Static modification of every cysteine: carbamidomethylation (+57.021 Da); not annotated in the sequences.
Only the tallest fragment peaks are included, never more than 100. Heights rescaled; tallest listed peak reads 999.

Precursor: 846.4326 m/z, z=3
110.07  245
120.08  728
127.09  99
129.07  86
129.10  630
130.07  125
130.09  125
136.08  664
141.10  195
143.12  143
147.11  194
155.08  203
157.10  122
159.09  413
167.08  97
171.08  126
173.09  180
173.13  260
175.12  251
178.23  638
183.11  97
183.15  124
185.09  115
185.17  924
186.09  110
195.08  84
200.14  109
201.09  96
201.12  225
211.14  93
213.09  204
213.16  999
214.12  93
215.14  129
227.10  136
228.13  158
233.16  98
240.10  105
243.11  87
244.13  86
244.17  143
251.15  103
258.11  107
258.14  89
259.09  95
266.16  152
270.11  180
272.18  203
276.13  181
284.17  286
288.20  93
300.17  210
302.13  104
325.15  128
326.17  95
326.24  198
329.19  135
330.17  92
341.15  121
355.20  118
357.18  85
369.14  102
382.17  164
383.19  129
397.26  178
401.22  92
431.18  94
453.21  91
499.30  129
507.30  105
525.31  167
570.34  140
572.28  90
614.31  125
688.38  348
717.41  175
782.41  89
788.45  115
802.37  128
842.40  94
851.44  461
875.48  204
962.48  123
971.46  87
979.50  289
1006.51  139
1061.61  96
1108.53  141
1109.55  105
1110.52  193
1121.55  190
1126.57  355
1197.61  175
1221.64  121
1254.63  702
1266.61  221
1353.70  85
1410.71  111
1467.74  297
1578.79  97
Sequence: LVLWTAEEQGGVGAFQYYQLHK
Est. probability: 99%
Modified residues: none | Calculated monoisotopic mass: 2536.2751 Da | Mass error: +0.4 ppm | From protein: Carboxypeptidase Q (CPQ, Q9Y646) | Position in protein: 330-351 | Species: Homo sapiens | Neutral mass: 2536.276 Da
Annotation:
H immonium: 110.07
F immonium: 120.08
internal GA: 129.07
y1-H2O: 129.10
y1-NH3: 130.09
Y immonium: 136.08
y1: 147.11
internal TA-H2O: 155.08
internal GV: 157.10
W immonium: 159.09
internal TA: 173.09
a2: 185.17
internal QG: 186.09
internal AE: 201.09
b2: 213.16
internal GGV: 214.12
internal VGA: 228.13
internal EQ-H2O: 240.10
internal QGG: 243.11
internal LH: 251.15
internal EQ: 258.11
internal EE: 259.09
y2-H2O: 266.16
internal LW-CO: 272.18
internal FQ: 276.13
y2: 284.17
internal LW: 300.17
internal TAE: 302.13
b3: 326.24
y3: 397.26
internal LWT: 401.22
internal TAEE: 431.18
y4-H2O: 507.30
y4: 525.31
y5: 688.38
y6: 851.44
y7-NH3: 962.48
y7: 979.50
y8: 1126.57
y9: 1197.61
y10: 1254.63
y11: 1353.70
y12: 1410.71
y13: 1467.74

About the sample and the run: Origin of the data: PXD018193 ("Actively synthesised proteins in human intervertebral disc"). Sample: Homo sapiens. The sample: material: nucleus pulposus; clinical group: adolescent idiopathic scoliosis (young, non-degenerated); treatment: ex vivo explant culture with heavy arginine and lysine in hypoxia (1% oxygen); time: 7 days; medium: arginine- and lysine-free alpha-MEM with 10% dialysed FBS, Arg6 and Lys4. The peptides come from proteins digested with trypsin. Spectra from Orbitrap Fusion Lumos, fragmentation method HCD.